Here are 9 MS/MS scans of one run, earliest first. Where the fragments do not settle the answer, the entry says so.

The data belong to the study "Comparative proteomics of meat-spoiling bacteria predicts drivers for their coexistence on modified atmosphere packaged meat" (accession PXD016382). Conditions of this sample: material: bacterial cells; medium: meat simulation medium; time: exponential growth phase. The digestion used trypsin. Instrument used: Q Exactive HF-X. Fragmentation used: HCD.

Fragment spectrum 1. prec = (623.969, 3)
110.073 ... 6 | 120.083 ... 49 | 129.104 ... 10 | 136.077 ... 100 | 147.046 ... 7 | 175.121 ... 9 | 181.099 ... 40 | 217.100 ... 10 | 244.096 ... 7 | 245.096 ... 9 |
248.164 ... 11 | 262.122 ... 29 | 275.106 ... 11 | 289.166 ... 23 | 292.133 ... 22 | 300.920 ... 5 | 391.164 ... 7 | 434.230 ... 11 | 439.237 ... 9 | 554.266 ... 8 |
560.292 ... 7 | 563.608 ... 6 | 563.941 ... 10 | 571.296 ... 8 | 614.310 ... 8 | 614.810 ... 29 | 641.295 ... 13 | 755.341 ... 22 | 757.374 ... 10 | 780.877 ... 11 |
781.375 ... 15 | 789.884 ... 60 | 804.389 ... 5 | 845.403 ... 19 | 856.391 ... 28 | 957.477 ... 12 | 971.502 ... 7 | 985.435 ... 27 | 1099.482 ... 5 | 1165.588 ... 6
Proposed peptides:
1. YQGGNNAGHTIWHGETK [0.90]
Theoretical neutral mass: 1868.8554 Da
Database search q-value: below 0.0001
Peaks accounted for:
110.073 ... 6 H immonium | 120.083 ... 49 n/a | 129.104 ... 10 y1-H2O | 136.077 ... 100 Y immonium | 147.046 ... 7 n/a | 175.121 ... 9 n/a | 181.099 ... 40 n/a | 217.100 ... 10 n/a | 244.096 ... 7 n/a | 245.096 ... 9 n/a |
248.164 ... 11 y2 | 262.122 ... 29 n/a | 275.106 ... 11 b2-NH3 | 289.166 ... 23 n/a | 292.133 ... 22 b2 | 300.920 ... 5 n/a | 391.164 ... 7 n/a | 434.230 ... 11 y4 | 439.237 ... 9 n/a | 554.266 ... 8 y5-NH3 |
560.292 ... 7 n/a | 563.608 ... 6 n/a | 563.941 ... 10 n/a | 571.296 ... 8 y5 | 614.310 ... 8 n/a | 614.810 ... 29 n/a | 641.295 ... 13 b12-H2O++ | 755.341 ... 22 n/a | 757.374 ... 10 y6 | 780.877 ... 11 y15-H2O++ |
781.375 ... 15 y15-NH3++ | 789.884 ... 60 y15++ | 804.389 ... 5 n/a | 845.403 ... 19 y16-NH3++ | 856.391 ... 28 n/a | 957.477 ... 12 n/a | 971.502 ... 7 y8 | 985.435 ... 27 n/a | 1099.482 ... 5 n/a | 1165.588 ... 6 y10
Further peaks fit a co-eluting peptide: FNETNSDYTR [z=2] - 175.121 = y1, 262.122 = b2, 391.164 = b3, 439.237 = y3, 755.341 = y6, 856.391 = y7, 985.435 = y8, 1099.482 = y9

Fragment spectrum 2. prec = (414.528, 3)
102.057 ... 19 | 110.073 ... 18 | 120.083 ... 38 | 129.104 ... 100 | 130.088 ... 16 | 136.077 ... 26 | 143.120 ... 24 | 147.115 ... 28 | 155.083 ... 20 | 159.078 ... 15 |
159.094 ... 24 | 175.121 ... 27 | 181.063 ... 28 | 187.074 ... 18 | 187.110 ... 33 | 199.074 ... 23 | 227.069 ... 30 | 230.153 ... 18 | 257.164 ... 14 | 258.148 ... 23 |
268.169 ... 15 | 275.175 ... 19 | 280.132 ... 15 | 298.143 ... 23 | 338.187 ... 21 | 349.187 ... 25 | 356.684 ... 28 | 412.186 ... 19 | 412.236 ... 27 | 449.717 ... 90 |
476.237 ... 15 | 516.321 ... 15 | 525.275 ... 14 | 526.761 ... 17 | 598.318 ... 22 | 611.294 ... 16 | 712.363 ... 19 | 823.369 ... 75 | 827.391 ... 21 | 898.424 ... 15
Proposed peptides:
1. EDVADNWHQK [0.99]
Theoretical neutral mass: 1240.5473 Da
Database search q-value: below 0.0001
Peaks accounted for:
102.057 ... 19 a1 | 110.073 ... 18 H immonium | 120.083 ... 38 n/a | 129.104 ... 100 y1-H2O | 130.088 ... 16 y1-NH3 | 136.077 ... 26 n/a | 143.120 ... 24 n/a | 147.115 ... 28 y1 | 155.083 ... 20 n/a | 159.078 ... 15 n/a |
159.094 ... 24 W immonium | 175.121 ... 27 n/a | 181.063 ... 28 n/a | 187.074 ... 18 n/a | 187.110 ... 33 n/a | 199.074 ... 23 n/a | 227.069 ... 30 b2-H2O | 230.153 ... 18 n/a | 257.164 ... 14 y2-H2O | 258.148 ... 23 y2-NH3 |
268.169 ... 15 n/a | 275.175 ... 19 y2 | 280.132 ... 15 n/a | 298.143 ... 23 n/a | 338.187 ... 21 n/a | 349.187 ... 25 n/a | 356.684 ... 28 y5++ | 412.186 ... 19 n/a | 412.236 ... 27 y3 | 449.717 ... 90 y7++ |
476.237 ... 15 n/a | 516.321 ... 15 n/a | 525.275 ... 14 n/a | 526.761 ... 17 n/a | 598.318 ... 22 y4 | 611.294 ... 16 n/a | 712.363 ... 19 y5 | 823.369 ... 75 n/a | 827.391 ... 21 y6 | 898.424 ... 15 y7

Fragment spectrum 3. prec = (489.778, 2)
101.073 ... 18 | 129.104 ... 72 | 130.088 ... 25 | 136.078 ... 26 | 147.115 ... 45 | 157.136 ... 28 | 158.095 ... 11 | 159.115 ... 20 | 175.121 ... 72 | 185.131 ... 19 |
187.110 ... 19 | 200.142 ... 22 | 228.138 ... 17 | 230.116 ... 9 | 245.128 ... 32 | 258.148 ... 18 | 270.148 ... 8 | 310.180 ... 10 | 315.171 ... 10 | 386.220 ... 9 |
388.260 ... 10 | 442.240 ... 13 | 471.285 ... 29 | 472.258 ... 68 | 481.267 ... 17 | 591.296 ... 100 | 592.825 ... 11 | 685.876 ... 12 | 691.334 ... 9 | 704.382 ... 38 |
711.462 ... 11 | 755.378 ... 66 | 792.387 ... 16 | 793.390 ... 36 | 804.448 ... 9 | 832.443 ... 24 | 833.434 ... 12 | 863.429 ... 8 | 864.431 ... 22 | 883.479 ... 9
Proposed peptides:
1. RTAFDLQK [0.90]
Theoretical neutral mass: 977.5294 Da
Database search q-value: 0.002
Peaks accounted for:
101.073 ... 18 Q immonium | 129.104 ... 72 y1-H2O | 130.088 ... 25 y1-NH3 | 136.078 ... 26 n/a | 147.115 ... 45 y1 | 157.136 ... 28 n/a | 158.095 ... 11 n/a | 159.115 ... 20 n/a | 175.121 ... 72 n/a | 185.131 ... 19 n/a |
187.110 ... 19 n/a | 200.142 ... 22 n/a | 228.138 ... 17 n/a | 230.116 ... 9 n/a | 245.128 ... 32 n/a | 258.148 ... 18 y2-NH3 | 270.148 ... 8 n/a | 310.180 ... 10 n/a | 315.171 ... 10 n/a | 386.220 ... 9 n/a |
388.260 ... 10 y3 | 442.240 ... 13 n/a | 471.285 ... 29 n/a | 472.258 ... 68 n/a | 481.267 ... 17 parent-NH3++ | 591.296 ... 100 b5 | 592.825 ... 11 n/a | 685.876 ... 12 n/a | 691.334 ... 9 n/a | 704.382 ... 38 b6 |
711.462 ... 11 n/a | 755.378 ... 66 n/a | 792.387 ... 16 n/a | 793.390 ... 36 n/a | 804.448 ... 9 a7 | 832.443 ... 24 b7 | 833.434 ... 12 n/a | 863.429 ... 8 n/a | 864.431 ... 22 n/a | 883.479 ... 9 n/a

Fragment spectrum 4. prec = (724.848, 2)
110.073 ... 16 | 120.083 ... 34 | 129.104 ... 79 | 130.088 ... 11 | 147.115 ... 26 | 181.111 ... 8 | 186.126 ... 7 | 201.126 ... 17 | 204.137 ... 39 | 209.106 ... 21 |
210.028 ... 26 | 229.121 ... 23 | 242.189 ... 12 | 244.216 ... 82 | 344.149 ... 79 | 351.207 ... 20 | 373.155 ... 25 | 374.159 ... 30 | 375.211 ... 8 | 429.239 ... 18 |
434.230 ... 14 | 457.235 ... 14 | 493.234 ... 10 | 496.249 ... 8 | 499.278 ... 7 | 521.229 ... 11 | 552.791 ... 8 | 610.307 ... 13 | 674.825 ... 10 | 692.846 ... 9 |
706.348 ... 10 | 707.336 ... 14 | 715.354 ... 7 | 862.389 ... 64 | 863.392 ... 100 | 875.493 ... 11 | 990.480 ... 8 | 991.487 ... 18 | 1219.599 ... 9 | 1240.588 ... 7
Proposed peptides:
1. HAFDLQSM[+15.9949]QPMK [0.85]
Theoretical neutral mass: 1447.6588 Da
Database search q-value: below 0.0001
Peaks accounted for:
110.073 ... 16 H immonium | 120.083 ... 34 F immonium | 129.104 ... 79 y1-H2O | 130.088 ... 11 y1-NH3 | 147.115 ... 26 y1 | 181.111 ... 8 a2 | 186.126 ... 7 n/a | 201.126 ... 17 n/a | 204.137 ... 39 n/a | 209.106 ... 21 b2 |
210.028 ... 26 n/a | 229.121 ... 23 n/a | 242.189 ... 12 n/a | 244.216 ... 82 n/a | 344.149 ... 79 n/a | 351.207 ... 20 n/a | 373.155 ... 25 n/a | 374.159 ... 30 n/a | 375.211 ... 8 y3 | 429.239 ... 18 n/a |
434.230 ... 14 n/a | 457.235 ... 14 n/a | 493.234 ... 10 n/a | 496.249 ... 8 n/a | 499.278 ... 7 n/a | 521.229 ... 11 n/a | 552.791 ... 8 n/a | 610.307 ... 13 n/a | 674.825 ... 10 n/a | 692.846 ... 9 n/a |
706.348 ... 10 n/a | 707.336 ... 14 n/a | 715.354 ... 7 n/a | 862.389 ... 64 n/a | 863.392 ... 100 n/a | 875.493 ... 11 n/a | 990.480 ... 8 n/a | 991.487 ... 18 n/a | 1219.599 ... 9 n/a | 1240.588 ... 7 y10

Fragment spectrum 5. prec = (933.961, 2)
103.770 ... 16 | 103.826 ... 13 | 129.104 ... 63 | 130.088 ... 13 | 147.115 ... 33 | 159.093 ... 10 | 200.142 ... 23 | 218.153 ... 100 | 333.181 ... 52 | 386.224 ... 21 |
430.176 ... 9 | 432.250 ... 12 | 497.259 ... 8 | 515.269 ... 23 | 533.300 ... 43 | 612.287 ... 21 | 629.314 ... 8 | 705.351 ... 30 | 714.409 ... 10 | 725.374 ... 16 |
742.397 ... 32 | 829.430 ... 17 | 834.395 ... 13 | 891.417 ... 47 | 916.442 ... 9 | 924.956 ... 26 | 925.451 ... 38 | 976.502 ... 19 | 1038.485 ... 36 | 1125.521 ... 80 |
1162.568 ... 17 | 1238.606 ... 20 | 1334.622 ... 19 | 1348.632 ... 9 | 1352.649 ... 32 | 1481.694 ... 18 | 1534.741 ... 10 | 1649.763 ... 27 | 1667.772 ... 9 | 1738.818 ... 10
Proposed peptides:
1. KAWENLSFGEGDTVDAK [0.99]
Theoretical neutral mass: 1865.8796 Da
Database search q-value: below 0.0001
Peaks accounted for:
103.770 ... 16 n/a | 103.826 ... 13 n/a | 129.104 ... 63 y1-H2O | 130.088 ... 13 y1-NH3 | 147.115 ... 33 y1 | 159.093 ... 10 W immonium | 200.142 ... 23 b2 | 218.153 ... 100 y2 | 333.181 ... 52 y3 | 386.224 ... 21 b3 |
430.176 ... 9 int(WEN) | 432.250 ... 12 y4 | 497.259 ... 8 b4-H2O | 515.269 ... 23 b4 | 533.300 ... 43 y5 | 612.287 ... 21 b5-NH3 | 629.314 ... 8 b5 | 705.351 ... 30 y7 | 714.409 ... 10 n/a | 725.374 ... 16 b6-NH3 |
742.397 ... 32 b6 | 829.430 ... 17 b7 | 834.395 ... 13 y8 | 891.417 ... 47 y9 | 916.442 ... 9 n/a | 924.956 ... 26 parent-H2O++ | 925.451 ... 38 parent-NH3++ | 976.502 ... 19 b8 | 1038.485 ... 36 y10 | 1125.521 ... 80 y11 |
1162.568 ... 17 b10 | 1238.606 ... 20 y12 | 1334.622 ... 19 b12 | 1348.632 ... 9 n/a | 1352.649 ... 32 y13 | 1481.694 ... 18 y14 | 1534.741 ... 10 b14 | 1649.763 ... 27 b15 | 1667.772 ... 9 y15 | 1738.818 ... 10 y16

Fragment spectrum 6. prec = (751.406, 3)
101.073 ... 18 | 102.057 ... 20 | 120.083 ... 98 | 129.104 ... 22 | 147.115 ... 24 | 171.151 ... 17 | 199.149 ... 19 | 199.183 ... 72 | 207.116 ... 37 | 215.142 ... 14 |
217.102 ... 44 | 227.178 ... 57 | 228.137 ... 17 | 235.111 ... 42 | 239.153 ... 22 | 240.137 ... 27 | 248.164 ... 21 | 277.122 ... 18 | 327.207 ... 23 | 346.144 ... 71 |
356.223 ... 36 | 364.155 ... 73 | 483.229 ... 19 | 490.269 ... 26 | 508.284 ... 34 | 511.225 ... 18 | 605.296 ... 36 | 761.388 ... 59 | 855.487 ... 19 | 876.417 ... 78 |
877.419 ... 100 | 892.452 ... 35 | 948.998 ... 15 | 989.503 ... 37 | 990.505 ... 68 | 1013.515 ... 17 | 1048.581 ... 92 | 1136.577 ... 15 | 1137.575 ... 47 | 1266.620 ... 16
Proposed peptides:
1. LLEIGTADAVYNHPLHPYTK [0.90]
Theoretical neutral mass: 2251.1637 Da
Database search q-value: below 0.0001
Peaks accounted for:
101.073 ... 18 n/a | 102.057 ... 20 E immonium | 120.083 ... 98 n/a | 129.104 ... 22 y1-H2O | 147.115 ... 24 y1 | 171.151 ... 17 n/a | 199.149 ... 19 n/a | 199.183 ... 72 a2 | 207.116 ... 37 n/a | 215.142 ... 14 n/a |
217.102 ... 44 n/a | 227.178 ... 57 b2 | 228.137 ... 17 n/a | 235.111 ... 42 n/a | 239.153 ... 22 n/a | 240.137 ... 27 n/a | 248.164 ... 21 y2 | 277.122 ... 18 n/a | 327.207 ... 23 n/a | 346.144 ... 71 n/a |
356.223 ... 36 b3 | 364.155 ... 73 n/a | 483.229 ... 19 n/a | 490.269 ... 26 y4-H2O | 508.284 ... 34 y4 | 511.225 ... 18 n/a | 605.296 ... 36 n/a | 761.388 ... 59 n/a | 855.487 ... 19 y7 | 876.417 ... 78 n/a |
877.419 ... 100 n/a | 892.452 ... 35 y16++ | 948.998 ... 15 y17++ | 989.503 ... 37 n/a | 990.505 ... 68 n/a | 1013.515 ... 17 y18++ | 1048.581 ... 92 n/a | 1136.577 ... 15 n/a | 1137.575 ... 47 n/a | 1266.620 ... 16 n/a
Further peaks fit a co-eluting peptide: FSEFLDGVDNQTK [z=2] - 235.111 = b2, 364.155 = b3, 511.225 = b4, 605.296 = y5, 761.388 = y7, 876.417 = y8, 989.503 = y9, 1136.577 = y10

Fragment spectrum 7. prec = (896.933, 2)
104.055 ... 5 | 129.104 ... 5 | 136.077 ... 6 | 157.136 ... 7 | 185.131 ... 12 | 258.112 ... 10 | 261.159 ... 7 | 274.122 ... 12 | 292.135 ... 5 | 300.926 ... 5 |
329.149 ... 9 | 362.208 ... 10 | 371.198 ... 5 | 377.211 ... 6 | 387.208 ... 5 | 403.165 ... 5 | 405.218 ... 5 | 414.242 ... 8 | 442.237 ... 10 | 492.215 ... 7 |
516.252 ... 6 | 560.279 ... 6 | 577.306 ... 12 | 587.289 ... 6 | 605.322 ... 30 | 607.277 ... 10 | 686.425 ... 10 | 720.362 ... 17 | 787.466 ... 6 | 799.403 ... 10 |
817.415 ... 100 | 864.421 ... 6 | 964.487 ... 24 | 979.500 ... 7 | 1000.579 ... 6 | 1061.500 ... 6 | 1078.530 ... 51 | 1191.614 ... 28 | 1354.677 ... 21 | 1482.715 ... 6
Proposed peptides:
1. SWLAEQDVTGVGPM[+15.9949]MR [0.45]
2. SWLAEQDVTGVGPMM[+15.9949]R [0.45]
Same sequence; the site is what is uncertain.
Peaks accounted for for the first candidate:
104.055 ... 5 M immonium | 129.104 ... 5 n/a | 136.077 ... 6 n/a | 157.136 ... 7 n/a | 185.131 ... 12 n/a | 258.112 ... 10 n/a | 261.159 ... 7 n/a | 274.122 ... 12 b2 | 292.135 ... 5 n/a | 300.926 ... 5 n/a |
329.149 ... 9 n/a | 362.208 ... 10 n/a | 371.198 ... 5 n/a | 377.211 ... 6 n/a | 387.208 ... 5 b3 | 403.165 ... 5 n/a | 405.218 ... 5 n/a | 414.242 ... 8 n/a | 442.237 ... 10 n/a | 492.215 ... 7 n/a |
516.252 ... 6 n/a | 560.279 ... 6 n/a | 577.306 ... 12 n/a | 587.289 ... 6 b5 | 605.322 ... 30 n/a | 607.277 ... 10 y5 | 686.425 ... 10 n/a | 720.362 ... 17 n/a | 787.466 ... 6 n/a | 799.403 ... 10 n/a |
817.415 ... 100 n/a | 864.421 ... 6 y8 | 964.487 ... 24 n/a | 979.500 ... 7 n/a | 1000.579 ... 6 n/a | 1061.500 ... 6 y10-NH3 | 1078.530 ... 51 n/a | 1191.614 ... 28 n/a | 1354.677 ... 21 n/a | 1482.715 ... 6 n/a

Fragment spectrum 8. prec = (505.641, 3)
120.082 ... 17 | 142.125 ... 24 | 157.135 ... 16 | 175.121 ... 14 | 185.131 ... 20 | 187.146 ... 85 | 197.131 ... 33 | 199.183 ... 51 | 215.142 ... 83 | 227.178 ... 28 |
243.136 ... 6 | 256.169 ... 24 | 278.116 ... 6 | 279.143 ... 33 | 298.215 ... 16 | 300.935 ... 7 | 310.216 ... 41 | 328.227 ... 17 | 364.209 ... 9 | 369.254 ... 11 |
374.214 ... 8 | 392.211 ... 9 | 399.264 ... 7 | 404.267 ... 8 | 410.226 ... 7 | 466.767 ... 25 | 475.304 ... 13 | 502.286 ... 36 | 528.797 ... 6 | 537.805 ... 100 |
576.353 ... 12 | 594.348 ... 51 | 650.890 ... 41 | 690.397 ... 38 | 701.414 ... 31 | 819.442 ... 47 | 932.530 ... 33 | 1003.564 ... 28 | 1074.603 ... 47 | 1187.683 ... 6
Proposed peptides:
1. ITLIAALENTATKR [0.99]
Theoretical neutral mass: 1513.8828 Da
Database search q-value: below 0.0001
Peaks accounted for:
120.082 ... 17 n/a | 142.125 ... 24 n/a | 157.135 ... 16 int(IA-CO) | 175.121 ... 14 y1 | 185.131 ... 20 int(IA) | 187.146 ... 85 a2 | 197.131 ... 33 b2-H2O | 199.183 ... 51 int(LI-CO) | 215.142 ... 83 b2 | 227.178 ... 28 int(LI) |
243.136 ... 6 int(LE) | 256.169 ... 24 int(IAA) | 278.116 ... 6 n/a | 279.143 ... 33 n/a | 298.215 ... 16 int(LIA) | 300.935 ... 7 n/a | 310.216 ... 41 b3-H2O | 328.227 ... 17 b3 | 364.209 ... 9 n/a | 369.254 ... 11 int(LIAA) |
374.214 ... 8 n/a | 392.211 ... 9 n/a | 399.264 ... 7 int(TLIA) | 404.267 ... 8 y3 | 410.226 ... 7 y7++ | 466.767 ... 25 y8++ | 475.304 ... 13 y4 | 502.286 ... 36 y9++ | 528.797 ... 6 y10-H2O++ | 537.805 ... 100 y10++ |
576.353 ... 12 y5 | 594.348 ... 51 y11++ | 650.890 ... 41 y12++ | 690.397 ... 38 y6 | 701.414 ... 31 y13++ | 819.442 ... 47 y7 | 932.530 ... 33 y8 | 1003.564 ... 28 y9 | 1074.603 ... 47 y10 | 1187.683 ... 6 y11

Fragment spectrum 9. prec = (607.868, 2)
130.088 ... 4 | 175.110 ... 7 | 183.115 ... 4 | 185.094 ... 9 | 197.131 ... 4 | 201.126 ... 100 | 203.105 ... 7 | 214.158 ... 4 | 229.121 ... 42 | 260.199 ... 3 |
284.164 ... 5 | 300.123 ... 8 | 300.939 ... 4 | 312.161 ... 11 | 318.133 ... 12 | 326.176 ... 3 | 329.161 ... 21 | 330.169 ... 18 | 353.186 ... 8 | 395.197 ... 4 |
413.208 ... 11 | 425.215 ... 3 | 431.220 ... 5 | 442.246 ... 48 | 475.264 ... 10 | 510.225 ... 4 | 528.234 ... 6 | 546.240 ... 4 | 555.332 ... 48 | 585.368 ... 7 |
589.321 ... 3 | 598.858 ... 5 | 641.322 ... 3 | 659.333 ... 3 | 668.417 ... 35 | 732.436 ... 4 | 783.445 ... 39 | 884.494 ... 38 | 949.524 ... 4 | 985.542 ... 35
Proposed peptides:
1. QLQLFPVEIK [0.90]
Theoretical neutral mass: 1213.7071 Da
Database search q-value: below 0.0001
Peaks accounted for:
130.088 ... 4 y1-NH3 | 175.110 ... 7 n/a | 183.115 ... 4 n/a | 185.094 ... 9 n/a | 197.131 ... 4 n/a | 201.126 ... 100 n/a | 203.105 ... 7 n/a | 214.158 ... 4 a2 | 229.121 ... 42 n/a | 260.199 ... 3 y2 |
284.164 ... 5 n/a | 300.123 ... 8 n/a | 300.939 ... 4 n/a | 312.161 ... 11 n/a | 318.133 ... 12 n/a | 326.176 ... 3 n/a | 329.161 ... 21 n/a | 330.169 ... 18 n/a | 353.186 ... 8 b3-NH3 | 395.197 ... 4 n/a |
413.208 ... 11 n/a | 425.215 ... 3 n/a | 431.220 ... 5 n/a | 442.246 ... 48 n/a | 475.264 ... 10 n/a | 510.225 ... 4 n/a | 528.234 ... 6 n/a | 546.240 ... 4 n/a | 555.332 ... 48 n/a | 585.368 ... 7 y5 |
589.321 ... 3 n/a | 598.858 ... 5 parent-H2O++ | 641.322 ... 3 n/a | 659.333 ... 3 n/a | 668.417 ... 35 n/a | 732.436 ... 4 y6 | 783.445 ... 39 n/a | 884.494 ... 38 n/a | 949.524 ... 4 n/a | 985.542 ... 35 n/a